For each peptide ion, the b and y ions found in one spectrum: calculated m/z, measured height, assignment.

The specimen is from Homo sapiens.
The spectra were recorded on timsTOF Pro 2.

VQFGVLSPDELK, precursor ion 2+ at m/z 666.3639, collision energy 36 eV
1) 801.435 [100] [y7+]
2) 957.525 [69] [y9+]
3) 601.319 [65] [y5+]
4) 688.351 [54] [y6+]
5) 1104.594 [30] [y10+]
6) 432.224 [13] [b4+]

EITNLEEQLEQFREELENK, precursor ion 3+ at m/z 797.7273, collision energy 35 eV
1) 1075.024 [100] [y17++]
2) 243.134 [78] [b2+]
3) 717.865 [76] [y11++]
4) 571.309 [70] [b5+]
5) 846.415 [70] [y13++]
6) 1024.500 [62] [y16++]
7) 910.937 [61] [y14++]
8) 661.323 [59] [y10++]
9) 532.772 [58] [y8++]
10) 458.225 [50] [b4+]
11) 967.479 [46] [y15++]
12) 596.801 [46] [y9++]
13) 261.156 [41] [y2+]
14) 781.894 [40] [y12++]
15) 632.325 [32] [y5+]
16) 344.182 [30] [b3+]
17) 700.351 [29] [b6+]
18) 1070.536 [6] [b9+]
19) 1321.638 [6] [y10+]

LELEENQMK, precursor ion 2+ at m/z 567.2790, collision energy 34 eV
1) 891.424 [100] [y7+]
2) 278.153 [96] [y2+]
3) 778.340 [88] [y6+]
4) 520.255 [85] [y4+]
5) 356.218 [75] [b3+]
6) 614.303 [72] [b5+]
7) 1020.467 [71] [y8+]
8) 649.297 [37] [y5+]

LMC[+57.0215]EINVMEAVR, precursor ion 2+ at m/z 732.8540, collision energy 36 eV
1) 818.419 [100] [y7+]
2) 647.289 [93] [b5+]
3) 474.267 [79] [y4+]
4) 931.503 [72] [y8+]
5) 405.162 [60] [b3+]
6) 534.205 [60] [b4+]
7) 1220.576 [45] [y10+]
8) 605.308 [40] [y5+]
9) 761.332 [34] [b6+]
10) 704.376 [12] [y6+]

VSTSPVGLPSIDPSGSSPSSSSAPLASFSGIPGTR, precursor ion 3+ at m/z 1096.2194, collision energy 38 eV
1) 430.241 [100] [y4+]
2) 601.830 [90] [y12++]
3) 1358.675 [73] [y29++]
4) 834.447 [72] [y8+]
5) 921.479 [66] [y9+]
6) 375.187 [61] [b4+]
7) 600.346 [61] [y6+]
8) 687.378 [60] [y7+]
9) 724.381 [60] [y15++]
10) 741.414 [57] [b8+]
11) 1202.653 [56] [y12+]
12) 1456.735 [56] [y31++]
13) 1273.622 [51] [y27++]
14) 333.188 [49] [y3+]
15) 472.240 [46] [b5+]
16) 571.309 [45] [b6+]
17) 1534.786 [40] [y16+]
18) 1447.754 [31] [y15+]
19) 1038.583 [26] [b11+]
20) 1153.610 [23] [b12+]
21) 628.330 [18] [b7+]

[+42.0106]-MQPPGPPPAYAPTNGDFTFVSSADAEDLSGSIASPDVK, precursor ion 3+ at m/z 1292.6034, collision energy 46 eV
1) 729.414 [100] [y7+]
2) 873.468 [53] [y9+]
3) 1048.505 [46] [y21++]
4) 553.244 [44] [b5+]
5) 458.261 [36] [y4+]
6) 616.330 [28] [y6+]
7) 545.293 [20] [y5+]
8) 1188.611 [11] [y12+]

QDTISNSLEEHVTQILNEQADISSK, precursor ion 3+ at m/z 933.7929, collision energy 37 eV
1) 1027.524 [100] [y18++]
2) 877.426 [98] [y8+]
3) 1128.061 [98] [y20++]
4) 1278.643 [93] [y23++]
5) 496.238 [87] [y9++]
6) 549.288 [80] [y5+]
7) 345.140 [68] [b3+]
8) 848.413 [68] [b15++]
9) 1254.560 [67] [b11+]
10) 552.780 [66] [y10++]
11) 620.325 [65] [y6+]
12) 1071.040 [58] [y19++]
13) 1336.156 [55] [y24++]
14) 970.982 [54] [y17++]
15) 1171.577 [54] [y21++]
16) 1104.553 [52] [y10+]
17) 1217.637 [50] [y11+]
18) 434.261 [48] [y4+]
19) 723.875 [48] [y13++]
20) 859.416 [48] [b8+]
21) 791.871 [38] [b14++]
22) 748.384 [32] [y7+]
23) 991.469 [32] [y9+]
24) 1446.743 [22] [y13+]
25) 1545.812 [19] [y14+]

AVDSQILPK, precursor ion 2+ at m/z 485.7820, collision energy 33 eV
1) 357.250 [100] [y3+]
2) 244.166 [97] [y2+]
3) 800.451 [61] [y7+]
4) 685.424 [40] [y6+]
5) 373.172 [36] [b4+]
6) 899.520 [29] [y8+]
7) 501.230 [29] [b5+]
8) 598.392 [29] [y5+]
9) 470.334 [22] [y4+]
10) 614.314 [20] [b6+]
11) 286.140 [19] [b3+]

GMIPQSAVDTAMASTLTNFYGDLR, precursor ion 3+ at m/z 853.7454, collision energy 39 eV
1) 770.383 [100] [y6+]
2) 549.783 [97] [y9++]
3) 1071.514 [91] [b11+]
4) 884.426 [81] [y7+]
5) 1273.592 [66] [b13+]
6) 1129.542 [63] [y21++]
7) 985.474 [56] [y8+]
8) 623.315 [31] [y5+]

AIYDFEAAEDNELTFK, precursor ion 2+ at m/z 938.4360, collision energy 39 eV
1) 508.313 [100] [y4+]
2) 866.425 [79] [y7+]
3) 1137.542 [67] [y10+]
4) 995.468 [64] [y8+]
5) 1066.505 [57] [y9+]
6) 348.192 [54] [b3+]
7) 637.356 [53] [y5+]
8) 810.367 [51] [b7+]
9) 395.229 [49] [y3+]
10) 1010.447 [48] [b9+]
11) 1266.585 [45] [y11+]
12) 751.398 [44] [y6+]
13) 610.287 [43] [b5+]
14) 463.219 [42] [b4+]
15) 294.181 [41] [y2+]
16) 739.330 [40] [b6+]
17) 881.404 [32] [b8+]
18) 1413.653 [25] [y12+]
19) 1528.680 [9] [y13+]

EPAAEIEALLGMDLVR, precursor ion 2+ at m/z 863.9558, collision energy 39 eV
1) 690.360 [100] [y6+]
2) 987.566 [70] [y9+]
3) 611.304 [61] [b6+]
4) 916.528 [54] [y8+]
5) 924.467 [53] [b9+]
6) 502.298 [52] [y4+]
7) 274.187 [43] [y2+]
8) 498.219 [42] [b5+]
9) 803.444 [37] [y7+]
10) 633.339 [34] [y5+]
11) 1229.692 [33] [y11+]
12) 1037.551 [31] [b10+]
13) 387.271 [28] [y3+]
14) 369.177 [27] [b4+]
15) 1116.608 [18] [y10+]
16) 811.383 [11] [b8+]
17) 740.346 [9] [b7+]
18) 1500.809 [8] [y14+]